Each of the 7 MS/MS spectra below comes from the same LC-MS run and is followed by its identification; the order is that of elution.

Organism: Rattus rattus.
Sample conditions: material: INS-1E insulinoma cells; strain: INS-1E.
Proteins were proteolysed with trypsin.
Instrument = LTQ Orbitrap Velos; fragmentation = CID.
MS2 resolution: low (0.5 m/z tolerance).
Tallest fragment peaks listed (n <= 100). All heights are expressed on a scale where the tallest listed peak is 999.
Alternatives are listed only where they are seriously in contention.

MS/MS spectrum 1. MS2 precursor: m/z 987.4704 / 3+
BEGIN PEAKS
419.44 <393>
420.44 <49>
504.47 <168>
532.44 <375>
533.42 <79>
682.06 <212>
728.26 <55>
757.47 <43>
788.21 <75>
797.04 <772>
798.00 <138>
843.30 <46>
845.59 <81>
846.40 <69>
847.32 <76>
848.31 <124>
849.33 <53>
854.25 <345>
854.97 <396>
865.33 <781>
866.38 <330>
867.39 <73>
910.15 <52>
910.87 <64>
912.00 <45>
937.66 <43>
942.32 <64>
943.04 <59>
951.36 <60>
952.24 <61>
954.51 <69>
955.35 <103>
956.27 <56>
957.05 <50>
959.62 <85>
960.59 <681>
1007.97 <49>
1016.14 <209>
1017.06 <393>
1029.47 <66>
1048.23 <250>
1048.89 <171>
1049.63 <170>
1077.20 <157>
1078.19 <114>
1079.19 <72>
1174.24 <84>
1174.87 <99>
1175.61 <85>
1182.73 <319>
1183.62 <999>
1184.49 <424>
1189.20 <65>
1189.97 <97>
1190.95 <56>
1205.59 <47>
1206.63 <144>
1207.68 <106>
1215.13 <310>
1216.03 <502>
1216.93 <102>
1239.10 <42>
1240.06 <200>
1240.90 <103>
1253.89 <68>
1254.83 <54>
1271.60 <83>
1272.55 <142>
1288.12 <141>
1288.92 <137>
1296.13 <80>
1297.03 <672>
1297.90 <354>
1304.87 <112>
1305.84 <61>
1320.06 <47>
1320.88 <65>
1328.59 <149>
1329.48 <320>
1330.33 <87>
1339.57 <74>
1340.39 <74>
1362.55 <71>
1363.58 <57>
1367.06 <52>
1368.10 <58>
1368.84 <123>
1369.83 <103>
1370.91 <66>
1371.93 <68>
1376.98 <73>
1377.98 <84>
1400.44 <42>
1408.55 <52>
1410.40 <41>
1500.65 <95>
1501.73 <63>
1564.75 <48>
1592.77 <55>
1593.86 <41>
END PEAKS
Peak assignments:
419.44 b1
420.44 b1 isotope
504.47 a2
532.44 b2
533.42 b2 isotope
682.06 y11 2+
757.47 b4
797.04 y13 2+
845.59 y14-H2O 2+
848.31 y21 3+ or y7-NH3
854.25 y14 2+
865.33 y7
866.38 y7 isotope
1048.89 b15 2+
1206.63 y10
1207.68 y10 isotope
1215.13 y20 2+
1362.55 y11
1363.58 y11 isotope
1368.84 b9
1369.83 b9 isotope
1592.77 y13
1593.86 y13 isotope
Candidates:
* (itraq8)-NIPQM(ox)SFDDTEREPDQTFSLNR	0.90
Mods: an iTRAQ 8-plex tag on the N-terminus and oxidation on M5
Elemental formula: C118[13C]7H194N35[15N]O45S
Residues whose order the peaks leave open: P3-Q4, M5-D8, T10-E11, E13-D15, Q16-R22

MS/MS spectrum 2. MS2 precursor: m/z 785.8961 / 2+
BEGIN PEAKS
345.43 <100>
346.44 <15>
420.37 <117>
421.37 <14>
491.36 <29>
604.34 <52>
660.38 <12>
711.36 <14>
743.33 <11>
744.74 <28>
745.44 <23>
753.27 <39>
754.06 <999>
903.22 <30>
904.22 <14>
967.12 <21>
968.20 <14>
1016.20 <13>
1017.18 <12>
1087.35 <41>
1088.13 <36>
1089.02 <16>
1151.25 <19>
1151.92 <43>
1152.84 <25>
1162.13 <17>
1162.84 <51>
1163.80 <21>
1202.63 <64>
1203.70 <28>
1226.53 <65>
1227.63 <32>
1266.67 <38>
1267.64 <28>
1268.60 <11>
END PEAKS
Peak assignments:
345.43 y3
420.37 b1
421.37 b1 isotope
491.36 b2
604.34 b3
1226.53 b8
1227.63 b8 isotope
Candidates:
* (itraq8)-DAIC(cam)M(ox)SLDGLR	0.90
Mods: an iTRAQ 8-plex tag on the N-terminus, carbamidomethylation on C4 and oxidation on M5
Elemental formula: C57[13C]7H111N18[15N]O22S2
Residues whose order the peaks leave open: C4-D8, G9-R11

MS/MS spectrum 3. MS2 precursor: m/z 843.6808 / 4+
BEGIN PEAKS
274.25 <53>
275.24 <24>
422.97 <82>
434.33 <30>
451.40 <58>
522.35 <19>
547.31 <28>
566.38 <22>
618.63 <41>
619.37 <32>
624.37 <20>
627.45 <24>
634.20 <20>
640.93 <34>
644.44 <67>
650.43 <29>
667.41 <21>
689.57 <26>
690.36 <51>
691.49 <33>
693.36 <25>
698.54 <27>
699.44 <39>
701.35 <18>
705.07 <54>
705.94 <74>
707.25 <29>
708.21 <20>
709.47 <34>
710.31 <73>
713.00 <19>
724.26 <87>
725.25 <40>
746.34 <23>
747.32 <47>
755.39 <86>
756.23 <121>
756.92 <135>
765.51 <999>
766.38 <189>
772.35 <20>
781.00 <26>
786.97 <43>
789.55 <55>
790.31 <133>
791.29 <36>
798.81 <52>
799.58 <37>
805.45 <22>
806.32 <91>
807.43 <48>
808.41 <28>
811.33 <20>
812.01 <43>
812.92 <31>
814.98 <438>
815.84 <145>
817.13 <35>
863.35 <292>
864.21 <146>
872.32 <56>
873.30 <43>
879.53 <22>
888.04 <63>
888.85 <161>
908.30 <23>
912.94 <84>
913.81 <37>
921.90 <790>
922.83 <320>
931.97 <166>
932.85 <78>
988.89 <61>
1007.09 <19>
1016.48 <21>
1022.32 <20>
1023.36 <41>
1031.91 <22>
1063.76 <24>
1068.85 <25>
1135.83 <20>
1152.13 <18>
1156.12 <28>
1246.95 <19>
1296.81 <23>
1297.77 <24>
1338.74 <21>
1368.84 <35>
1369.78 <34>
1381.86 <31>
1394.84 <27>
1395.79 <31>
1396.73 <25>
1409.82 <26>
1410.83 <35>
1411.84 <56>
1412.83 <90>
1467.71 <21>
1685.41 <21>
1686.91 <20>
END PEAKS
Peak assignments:
451.40 y1
547.31 b2
566.38 y2
667.41 y3
724.26 y4
725.25 y4 isotope
755.39 b10 2+
756.23 y12-H2O 2+
765.51 y12 2+
790.31 b4
791.29 b4 isotope
805.45 y5-H2O
814.98 y13 2+
863.35 b12-H2O 2+
872.32 b12 2+
888.85 y14 2+
912.94 b13-H2O 2+
921.90 b13 2+
931.97 y15 2+
1412.83 y23 2+
Candidates:
* (itraq8)-EINEGC(cam)QTC(cam)LSFVPGEPQVVVGTDK(itraq8)	0.99
Mods: an iTRAQ 8-plex tag on the N-terminus, carbamidomethylation on C6, carbamidomethylation on C9 and an iTRAQ 8-plex tag on K25
Elemental formula: C131[13C]14H235N37[15N]2O48S2
Residues whose order the peaks leave open: E1-I2, N3-E4, G5-L10, P14-V21

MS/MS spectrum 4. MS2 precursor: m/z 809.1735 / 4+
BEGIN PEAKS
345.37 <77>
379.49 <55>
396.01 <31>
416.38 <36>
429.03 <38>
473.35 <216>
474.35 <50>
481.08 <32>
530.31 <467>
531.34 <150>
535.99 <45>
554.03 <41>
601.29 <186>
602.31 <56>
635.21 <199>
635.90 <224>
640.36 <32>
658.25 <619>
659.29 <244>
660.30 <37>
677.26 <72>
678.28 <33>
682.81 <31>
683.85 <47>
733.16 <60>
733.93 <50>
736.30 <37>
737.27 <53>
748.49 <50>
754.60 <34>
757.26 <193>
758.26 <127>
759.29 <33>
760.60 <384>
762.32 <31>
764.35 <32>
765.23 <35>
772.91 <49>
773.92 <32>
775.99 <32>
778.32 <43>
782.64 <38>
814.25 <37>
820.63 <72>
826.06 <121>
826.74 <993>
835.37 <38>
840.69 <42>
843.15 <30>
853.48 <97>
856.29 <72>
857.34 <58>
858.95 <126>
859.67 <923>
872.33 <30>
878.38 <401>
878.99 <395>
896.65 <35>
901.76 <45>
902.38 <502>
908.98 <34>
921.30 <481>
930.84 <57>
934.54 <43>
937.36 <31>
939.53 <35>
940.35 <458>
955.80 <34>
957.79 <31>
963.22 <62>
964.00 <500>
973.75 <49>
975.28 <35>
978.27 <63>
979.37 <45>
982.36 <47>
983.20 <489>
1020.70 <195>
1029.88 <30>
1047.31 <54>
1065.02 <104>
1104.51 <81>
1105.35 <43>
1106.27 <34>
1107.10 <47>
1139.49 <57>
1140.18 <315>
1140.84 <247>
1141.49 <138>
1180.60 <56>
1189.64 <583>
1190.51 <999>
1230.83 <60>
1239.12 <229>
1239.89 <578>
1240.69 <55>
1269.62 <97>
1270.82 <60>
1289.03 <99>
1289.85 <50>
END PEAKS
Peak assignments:
473.35 y5 or b2-H2O
530.31 y6
531.34 y6 isotope
601.29 y7
602.31 y7 isotope
658.25 y8
677.26 b4
678.28 b4 isotope
757.26 y9
853.48 y25 3+
934.54 y19 2+
983.20 y20 2+
1065.02 y21 2+
1104.51 b17 2+
1140.18 b18 2+
1141.49 y13
1189.64 b19 2+
1239.12 b20 2+
1269.62 b9
1289.03 b21 2+
Candidates:
* (itraq8)-VSDAISTQYPVVDHEFDAVVVGAGGAGLR	0.99
Mods: an iTRAQ 8-plex tag on the N-terminus
Elemental formula: C136[13C]7H225N38[15N]O46
Residues whose order the peaks leave open: V1-A4, I5-Q8, V11-F16, G24-R29

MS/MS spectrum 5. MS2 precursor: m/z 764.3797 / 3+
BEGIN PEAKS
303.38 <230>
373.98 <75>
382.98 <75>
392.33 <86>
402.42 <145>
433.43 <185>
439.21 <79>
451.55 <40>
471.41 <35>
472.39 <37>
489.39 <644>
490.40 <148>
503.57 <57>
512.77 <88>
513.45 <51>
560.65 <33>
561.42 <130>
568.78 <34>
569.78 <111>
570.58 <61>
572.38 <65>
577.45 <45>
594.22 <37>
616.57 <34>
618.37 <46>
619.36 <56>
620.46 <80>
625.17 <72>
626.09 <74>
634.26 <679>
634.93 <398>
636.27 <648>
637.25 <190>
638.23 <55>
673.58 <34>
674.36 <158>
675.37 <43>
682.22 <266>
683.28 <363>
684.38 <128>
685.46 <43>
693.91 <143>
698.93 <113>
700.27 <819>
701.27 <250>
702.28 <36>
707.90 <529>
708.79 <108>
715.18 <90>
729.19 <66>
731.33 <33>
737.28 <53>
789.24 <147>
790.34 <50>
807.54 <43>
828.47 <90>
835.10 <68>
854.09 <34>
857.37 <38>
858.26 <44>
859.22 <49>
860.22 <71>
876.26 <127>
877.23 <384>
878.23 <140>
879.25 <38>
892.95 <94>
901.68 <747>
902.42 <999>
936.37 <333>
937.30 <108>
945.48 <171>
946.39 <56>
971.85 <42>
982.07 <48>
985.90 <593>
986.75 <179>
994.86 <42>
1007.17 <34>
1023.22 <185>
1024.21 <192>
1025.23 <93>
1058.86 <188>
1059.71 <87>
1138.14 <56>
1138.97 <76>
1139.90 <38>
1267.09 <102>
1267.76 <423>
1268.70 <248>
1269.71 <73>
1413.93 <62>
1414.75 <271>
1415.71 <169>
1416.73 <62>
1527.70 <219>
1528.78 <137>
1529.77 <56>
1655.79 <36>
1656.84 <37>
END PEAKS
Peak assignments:
303.38 y2
382.98 y6 2+
402.42 y3
433.43 b1
471.41 y4-H2O
472.39 y4-NH3
489.39 y4
490.40 y4 isotope
512.77 y8 2+
561.42 b2
577.45 y9 2+
618.37 y5-H2O
619.36 y5-NH3
634.26 b8 2+
634.93 y10 2+
636.27 y5
637.25 y5 isotope
674.36 b3
675.37 b3 isotope
698.93 b9-H2O 2+
707.90 b9 2+
828.47 b11 2+
877.23 y7
878.23 y7 isotope
892.95 b12-H2O 2+
902.42 b12 2+
936.37 b13-H2O 2+
945.48 b13 2+
985.90 b14-H2O 2+
1267.76 b8
1414.75 b9
1527.70 b10
1528.78 b10 isotope
1655.79 b11
1656.84 b11 isotope
Candidates:
* (itraq8)-QQLDSFDEFIQM(ox)SVQR	0.99
Mods: an iTRAQ 8-plex tag on the N-terminus and oxidation on M12
Elemental formula: C92[13C]7H155N26[15N]O33S
Residues whose order the peaks leave open: D4-F6, Q15-R16

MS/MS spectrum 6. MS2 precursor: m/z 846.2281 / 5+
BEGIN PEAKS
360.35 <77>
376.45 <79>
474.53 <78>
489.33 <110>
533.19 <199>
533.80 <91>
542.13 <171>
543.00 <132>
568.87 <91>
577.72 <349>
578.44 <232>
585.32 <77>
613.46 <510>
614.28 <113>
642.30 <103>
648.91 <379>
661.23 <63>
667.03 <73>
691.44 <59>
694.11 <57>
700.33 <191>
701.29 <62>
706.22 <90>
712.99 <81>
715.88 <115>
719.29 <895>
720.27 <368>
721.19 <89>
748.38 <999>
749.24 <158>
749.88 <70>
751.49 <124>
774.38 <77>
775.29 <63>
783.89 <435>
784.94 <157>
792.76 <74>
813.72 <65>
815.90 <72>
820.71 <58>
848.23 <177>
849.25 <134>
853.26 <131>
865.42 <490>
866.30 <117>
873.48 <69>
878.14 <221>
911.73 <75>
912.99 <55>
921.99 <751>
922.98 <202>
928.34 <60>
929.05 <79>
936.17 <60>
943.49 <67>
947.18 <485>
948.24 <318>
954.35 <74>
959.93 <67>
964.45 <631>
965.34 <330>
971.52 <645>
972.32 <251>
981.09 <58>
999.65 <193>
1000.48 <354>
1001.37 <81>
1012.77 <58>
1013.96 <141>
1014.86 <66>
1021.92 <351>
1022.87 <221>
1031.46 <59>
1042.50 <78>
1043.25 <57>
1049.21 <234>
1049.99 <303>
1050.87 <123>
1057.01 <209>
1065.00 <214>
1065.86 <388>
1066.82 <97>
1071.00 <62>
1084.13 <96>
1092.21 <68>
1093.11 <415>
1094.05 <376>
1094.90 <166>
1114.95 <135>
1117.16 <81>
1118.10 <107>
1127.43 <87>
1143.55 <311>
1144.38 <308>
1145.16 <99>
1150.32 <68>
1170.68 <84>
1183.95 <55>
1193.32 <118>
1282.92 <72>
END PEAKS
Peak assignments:
706.22 b4
715.88 y13 2+
719.29 y6
720.27 y6 isotope
848.23 y7
853.26 b5
936.17 b6-H2O
947.18 y8
948.24 y8 isotope
954.35 b6
964.45 y18 2+
1021.92 y19 2+
1065.86 y20 2+
1093.11 b19 2+
1114.95 y21 2+
1117.16 y10
1143.55 y22 2+
1150.32 b20 2+
1193.32 y23 2+
Candidates:
* (itraq8)-ALC(cam)GFTEAAAQAAYLVGVSDPNSQAGQQGLVEPTQFAR	0.99
Mods: an iTRAQ 8-plex tag on the N-terminus and carbamidomethylation on C3
Elemental formula: C177[13C]7H288N51[15N]O60S
Residues whose order the peaks leave open: A1-G4, E7-L15, P21-A25, G26-Q28, G29-L30, P33-R38

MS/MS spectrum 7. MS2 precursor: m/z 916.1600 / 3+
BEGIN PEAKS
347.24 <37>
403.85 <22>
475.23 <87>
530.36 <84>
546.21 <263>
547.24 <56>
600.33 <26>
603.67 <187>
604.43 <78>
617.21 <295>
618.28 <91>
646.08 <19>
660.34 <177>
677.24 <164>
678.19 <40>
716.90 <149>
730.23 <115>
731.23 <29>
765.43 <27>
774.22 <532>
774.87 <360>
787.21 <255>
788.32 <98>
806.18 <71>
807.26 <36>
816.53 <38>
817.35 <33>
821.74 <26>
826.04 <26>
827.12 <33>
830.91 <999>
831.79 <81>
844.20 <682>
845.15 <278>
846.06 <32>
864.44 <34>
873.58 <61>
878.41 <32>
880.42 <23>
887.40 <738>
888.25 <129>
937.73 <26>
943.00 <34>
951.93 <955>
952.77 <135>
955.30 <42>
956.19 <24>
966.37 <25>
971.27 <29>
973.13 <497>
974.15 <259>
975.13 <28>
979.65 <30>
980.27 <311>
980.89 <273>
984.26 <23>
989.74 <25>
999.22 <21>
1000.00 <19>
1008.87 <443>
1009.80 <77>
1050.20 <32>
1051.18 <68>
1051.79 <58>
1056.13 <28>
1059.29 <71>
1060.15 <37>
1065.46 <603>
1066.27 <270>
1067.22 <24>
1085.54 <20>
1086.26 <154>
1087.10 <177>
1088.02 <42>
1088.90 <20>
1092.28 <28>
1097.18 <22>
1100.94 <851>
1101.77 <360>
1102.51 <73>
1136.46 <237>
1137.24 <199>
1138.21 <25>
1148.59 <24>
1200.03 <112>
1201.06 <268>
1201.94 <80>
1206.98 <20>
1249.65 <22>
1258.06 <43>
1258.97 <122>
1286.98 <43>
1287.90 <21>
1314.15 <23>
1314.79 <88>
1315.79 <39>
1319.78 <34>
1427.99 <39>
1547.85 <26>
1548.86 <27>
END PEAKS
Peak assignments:
475.23 y4
530.36 b7 2+
546.21 y5
547.24 y5 isotope
603.67 b8 2+
617.21 y6
618.28 y6 isotope
660.34 b9 2+ or b3-NH3
677.24 b3
678.19 b3 isotope
716.90 b10 2+
730.23 y7
731.23 y7 isotope
774.22 b11 2+
787.21 y8
788.32 y8 isotope
806.18 b4
807.26 b4 isotope
830.91 b12 2+
844.20 y9
845.15 y9 isotope
887.40 b13 2+
951.93 b14 2+
955.30 y10-H2O
956.19 y10-H2O isotope
973.13 y10
974.15 y10 isotope
980.27 b15 2+
1008.87 b16 2+
1059.29 b7
1060.15 b7 isotope
1065.46 b17 2+
1086.26 y11
1100.94 b18 2+
1136.46 b19 2+
1201.06 b20 2+
1258.06 b21 2+
1547.85 b11
1548.86 b11 isotope
Candidates:
* (itraq8)-RTDEPGVFILDLLEGGLAAQDGR	0.99
Mods: an iTRAQ 8-plex tag on the N-terminus
Elemental formula: C113[13C]7H196N33[15N]O39
Residues whose order the peaks leave open: R1-D3, P5-V7, G22-R23